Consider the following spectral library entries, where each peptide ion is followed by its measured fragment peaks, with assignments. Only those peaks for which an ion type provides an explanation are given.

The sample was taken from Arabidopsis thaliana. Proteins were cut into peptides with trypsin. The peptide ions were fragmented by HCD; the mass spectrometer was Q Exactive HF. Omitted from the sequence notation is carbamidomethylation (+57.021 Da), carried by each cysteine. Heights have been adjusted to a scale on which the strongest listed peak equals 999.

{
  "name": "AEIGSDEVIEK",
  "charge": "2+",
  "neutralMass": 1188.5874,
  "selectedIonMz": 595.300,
  "peaks": [[102.056, 104, "immonium E"], [129.102, 68, "y1-H2O"], [130.086, 41, "y1-NH3"], [147.113, 75, "y1"], [171.113, 62, "int(IG)"], [173.092, 635, "a2"], [201.087, 910, "b2"], [215.139, 52, "int(EI-CO)"], [225.123, 16, "int(EI-H2O)"], [243.133, 15, "int(EI)"], [258.146, 93, "y2-H2O"], [276.156, 147, "y2"], [286.176, 12, "a3"], [314.171, 48, "b3"], [332.108, 14, "int(SDE)"], [344.143, 12, "int(DEV)"], [373.171, 13, "int(IGSD)"], [389.130, 41, "int(GSDE)"], [389.240, 196, "y3"], [429.715, 13, "y8-H2O++"], [486.257, 79, "y9-H2O++"], [488.305, 64, "y4"], [495.258, 106, "y9++"], [586.290, 22, "parent-H2O++"], [617.353, 81, "y5"], [714.368, 16, "y6-H2O"], [732.379, 99, "y6"], [819.408, 210, "y7"], [858.418, 67, "y8-H2O"], [876.431, 999, "y8"], [971.510, 19, "y9-H2O"], [989.517, 495, "y9"], [1100.544, 18, "y10-H2O"]]
}
Probability correct: 0.99

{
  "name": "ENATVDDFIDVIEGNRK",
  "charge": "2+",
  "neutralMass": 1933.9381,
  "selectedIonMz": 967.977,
  "peaks": [[120.081, 999, "immonium F"], [226.084, 178, "b2-H2O"], [244.092, 197, "b2"], [297.117, 203, "b3-H2O"], [315.129, 260, "b3"], [398.169, 271, "b4-H2O"], [474.278, 601, "y4"], [497.236, 266, "b5-H2O"], [603.319, 337, "y5"], [653.350, 190, "y11++"], [716.403, 289, "y6"], [815.475, 441, "y7"], [930.497, 743, "y8"], [958.971, 162, "parent-H2O++"], [959.469, 633, "parent-NH3++"], [1043.573, 246, "y9"], [1190.645, 202, "y10"], [1305.674, 259, "y11"], [1420.708, 911, "y12"], [1519.762, 239, "y13"]]
}
Probability correct: 0.99

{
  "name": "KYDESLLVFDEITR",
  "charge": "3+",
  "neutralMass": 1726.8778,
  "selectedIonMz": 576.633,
  "peaks": [[102.056, 128, "immonium E"], [120.081, 999, "immonium F"], [136.076, 507, "immonium Y"], [175.119, 244, "y1"], [201.123, 248, "int(SL)"], [276.165, 66, "y2"], [518.295, 250, "y4"], [633.319, 406, "y5"], [736.349, 352, "b6"], [780.388, 574, "y6"], [849.437, 216, "b7"], [879.456, 106, "y7"]]
}
Probability correct: 0.99

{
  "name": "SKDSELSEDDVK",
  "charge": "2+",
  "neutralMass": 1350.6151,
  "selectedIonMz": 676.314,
  "peaks": [[102.056, 27, "immonium E"], [129.102, 999, "y1-H2O"], [130.086, 106, "y1-NH3"], [147.113, 264, "y1"], [189.087, 33, "int(SE-CO)"], [198.124, 99, "b2-H2O"], [199.107, 54, "b2-NH3"], [216.134, 372, "b2"], [217.081, 38, "int(SE)"], [246.181, 580, "y2"], [313.149, 27, "b3-H2O"], [331.161, 225, "b3"], [361.208, 113, "y3"], [445.193, 46, "int(DSEL)"], [476.233, 64, "y4"], [529.221, 32, "b5-H2O"], [547.239, 45, "b5"], [632.801, 30, "y11++"], [660.318, 62, "b6"], [692.311, 233, "y6"], [805.387, 213, "y7"], [934.434, 35, "y8"], [991.427, 42, "b9"], [1021.479, 209, "y9"], [1106.446, 228, "b10"], [1136.495, 617, "y10"]]
}
Probability correct: 0.99

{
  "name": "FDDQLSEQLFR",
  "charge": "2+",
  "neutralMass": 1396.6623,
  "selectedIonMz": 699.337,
  "peaks": [[101.071, 51, "immonium Q"], [120.081, 584, "immonium F"], [175.119, 166, "y1"], [201.123, 17, "int(LS)"], [231.061, 26, "int(DD)"], [235.107, 194, "a2"], [244.093, 171, "int(DQ)"], [263.103, 305, "b2"], [305.159, 17, "y2-NH3"], [322.187, 216, "y2"], [357.176, 62, "int(DQL)"], [359.120, 117, "int(DDQ)"], [360.115, 19, "b3-H2O"], [378.130, 180, "b3"], [435.272, 139, "y3"], [472.206, 49, "int(DDQL)"], [478.192, 22, "a4"], [488.179, 41, "b4-H2O"], [501.771, 15, "y8-H2O++"], [506.189, 170, "b4"], [563.331, 195, "y4"], [591.277, 66, "a5"], [602.246, 19, "b5-NH3"], [619.273, 77, "b5"], [692.373, 198, "y5"], [761.393, 26, "y6-H2O"], [762.374, 24, "y6-NH3"], [779.406, 999, "y6"], [874.478, 20, "y7-H2O"], [892.489, 489, "y7"], [1003.524, 69, "y8-NH3"], [1118.542, 18, "y9-NH3"], [1135.578, 184, "y9"]]
}
Probability correct: 0.99